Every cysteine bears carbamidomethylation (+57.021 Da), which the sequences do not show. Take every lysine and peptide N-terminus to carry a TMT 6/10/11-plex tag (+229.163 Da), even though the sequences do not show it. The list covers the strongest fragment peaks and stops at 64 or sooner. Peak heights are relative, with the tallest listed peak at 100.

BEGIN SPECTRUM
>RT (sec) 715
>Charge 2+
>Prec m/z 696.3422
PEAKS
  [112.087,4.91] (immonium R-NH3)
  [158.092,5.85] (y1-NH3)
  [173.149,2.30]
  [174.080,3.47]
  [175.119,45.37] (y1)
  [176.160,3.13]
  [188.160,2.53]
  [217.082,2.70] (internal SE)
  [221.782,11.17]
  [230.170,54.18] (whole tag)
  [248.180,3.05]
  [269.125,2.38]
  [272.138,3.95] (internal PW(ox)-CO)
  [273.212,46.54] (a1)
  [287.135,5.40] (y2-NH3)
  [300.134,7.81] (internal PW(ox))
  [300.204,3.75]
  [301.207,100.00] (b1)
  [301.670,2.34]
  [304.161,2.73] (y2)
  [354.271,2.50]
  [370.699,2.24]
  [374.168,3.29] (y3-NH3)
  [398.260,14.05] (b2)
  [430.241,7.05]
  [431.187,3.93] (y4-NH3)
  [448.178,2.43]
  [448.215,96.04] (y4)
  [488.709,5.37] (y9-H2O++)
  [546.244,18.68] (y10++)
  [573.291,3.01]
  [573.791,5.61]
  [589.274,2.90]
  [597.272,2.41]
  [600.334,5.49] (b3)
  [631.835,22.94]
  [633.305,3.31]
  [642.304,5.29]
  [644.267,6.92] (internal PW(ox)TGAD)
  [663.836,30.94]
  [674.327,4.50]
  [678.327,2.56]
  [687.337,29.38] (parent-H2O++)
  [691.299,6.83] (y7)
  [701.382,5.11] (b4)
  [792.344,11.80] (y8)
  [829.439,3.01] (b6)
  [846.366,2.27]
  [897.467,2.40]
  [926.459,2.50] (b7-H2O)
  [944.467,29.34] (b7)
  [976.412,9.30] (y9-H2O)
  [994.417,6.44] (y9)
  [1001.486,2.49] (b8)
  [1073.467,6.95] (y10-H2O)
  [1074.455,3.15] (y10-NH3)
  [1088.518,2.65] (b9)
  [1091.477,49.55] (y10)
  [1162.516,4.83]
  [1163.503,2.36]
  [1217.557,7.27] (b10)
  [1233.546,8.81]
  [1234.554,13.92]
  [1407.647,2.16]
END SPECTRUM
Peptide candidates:
  APW(ox)TGADGSER (prob. 90%)
Formula: C56[13C]4H91N16[15N]O21; Calculated monoisotopic mass: 1390.6680 Da; Error: +1.3 ppm; Backbone bonds with an ion: 9 of 10; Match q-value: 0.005; From protein: Elongation factor G (fusA, A0A6P1ZPD8); Observed mass: 1390.670 Da

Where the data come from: Species: Oceanidesulfovibrio marinus. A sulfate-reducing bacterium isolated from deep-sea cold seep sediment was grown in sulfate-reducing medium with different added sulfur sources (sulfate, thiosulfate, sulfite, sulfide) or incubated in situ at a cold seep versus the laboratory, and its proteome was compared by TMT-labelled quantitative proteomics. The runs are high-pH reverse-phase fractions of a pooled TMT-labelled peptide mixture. Recorded for this sample: run type: fraction series; strain: CS1; material: cells. The proteins had been digested by trypsin. The instrument was Q Exactive Plus, and the fragmentation method was HCD.